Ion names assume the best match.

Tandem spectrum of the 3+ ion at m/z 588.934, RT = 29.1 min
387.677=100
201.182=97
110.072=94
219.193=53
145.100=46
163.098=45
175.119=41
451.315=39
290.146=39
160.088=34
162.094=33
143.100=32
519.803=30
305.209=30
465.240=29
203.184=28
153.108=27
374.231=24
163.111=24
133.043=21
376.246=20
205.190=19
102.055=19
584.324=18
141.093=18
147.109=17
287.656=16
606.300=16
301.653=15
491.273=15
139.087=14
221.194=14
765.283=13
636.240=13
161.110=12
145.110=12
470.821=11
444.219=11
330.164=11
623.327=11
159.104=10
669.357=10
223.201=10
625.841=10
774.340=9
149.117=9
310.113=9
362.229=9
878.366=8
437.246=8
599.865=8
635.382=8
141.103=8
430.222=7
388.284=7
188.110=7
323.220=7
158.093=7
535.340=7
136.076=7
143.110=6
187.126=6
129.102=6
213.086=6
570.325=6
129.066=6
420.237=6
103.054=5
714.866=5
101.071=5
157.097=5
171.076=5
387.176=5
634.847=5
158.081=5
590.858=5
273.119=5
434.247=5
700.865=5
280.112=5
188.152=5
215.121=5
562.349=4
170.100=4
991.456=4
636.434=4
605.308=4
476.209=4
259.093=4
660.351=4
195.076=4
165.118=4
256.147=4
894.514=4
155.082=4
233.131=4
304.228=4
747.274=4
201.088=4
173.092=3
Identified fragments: 387.677: b4^2; 110.072: Imm-H; 175.119: y1; 290.146: y2; 465.240: b1; 133.043: Imm-C(cam); 102.055: Imm-E; 301.653: b2^2; 765.283: y6; 636.240: y5; 444.219: b5^2; 330.164: b3^2; 774.340: b4; 310.113: y5-NH3^2; 878.366: y7; 437.246: a1; 158.093: y1-NH3; 273.119: y2-NH3; 991.456: y8; 476.209: y4; 747.274: y6-H2O
Plausible peptides:
1) [iTRAQ8plex]-C[Carbamidomethyl]HGDLLEC[Carbamidomethyl]ADDR	near certain, 99%
Mods: an iTRAQ 8-plex tag on the N-terminus, carbamidomethylation on C1 and carbamidomethylation on C8
Monoisotopic mass: 1763.7874 Da
Cleavages seen: 10 of 11
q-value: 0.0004
Precursor neutral mass: 1763.780 Da

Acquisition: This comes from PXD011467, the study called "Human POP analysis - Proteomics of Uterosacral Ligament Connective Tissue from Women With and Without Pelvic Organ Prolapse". The sample analysed here came from Homo sapiens. Sample details: material: uterosacral ligament connective tissue. Cleaved with trypsin. Spectra were acquired on Q Exactive.